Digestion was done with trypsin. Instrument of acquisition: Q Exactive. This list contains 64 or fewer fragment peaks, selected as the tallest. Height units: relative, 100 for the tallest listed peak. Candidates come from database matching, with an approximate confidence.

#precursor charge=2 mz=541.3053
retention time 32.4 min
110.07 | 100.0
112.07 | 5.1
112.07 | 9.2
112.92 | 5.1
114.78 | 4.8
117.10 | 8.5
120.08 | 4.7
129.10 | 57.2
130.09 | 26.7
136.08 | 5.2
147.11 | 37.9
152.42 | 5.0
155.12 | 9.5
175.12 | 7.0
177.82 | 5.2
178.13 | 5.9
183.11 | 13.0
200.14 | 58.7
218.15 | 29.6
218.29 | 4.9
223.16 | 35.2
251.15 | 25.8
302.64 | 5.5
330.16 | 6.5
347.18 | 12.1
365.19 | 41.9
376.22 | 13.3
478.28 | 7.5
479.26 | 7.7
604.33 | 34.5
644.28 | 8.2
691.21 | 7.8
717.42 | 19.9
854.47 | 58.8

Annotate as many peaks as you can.
110.07 = imm(H); 129.10 = y1-H2O; 130.09 = y1-NH3; 147.11 = y1; 200.14 = a2; 218.15 = y2; 223.16 = internal IH-CO; 251.15 = internal IH; 347.18 = b3-H2O; 365.19 = b3; 376.22 = y4; 478.28 = b4; 479.26 = internal HILD; 604.33 = y6; 717.42 = y7; 854.47 = y8

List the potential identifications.
NIHILDGTAK
Confidence in the match: near certain

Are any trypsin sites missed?
Missed sites: 0.

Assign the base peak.
The peak at m/z 110.07 is assigned to imm(H), which represents the immonium ion of histidine.

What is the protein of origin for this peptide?
Glucosamine-6-phosphate deaminase (nagB, S6A2Z1, Treponema pedis), residues 103 to 112.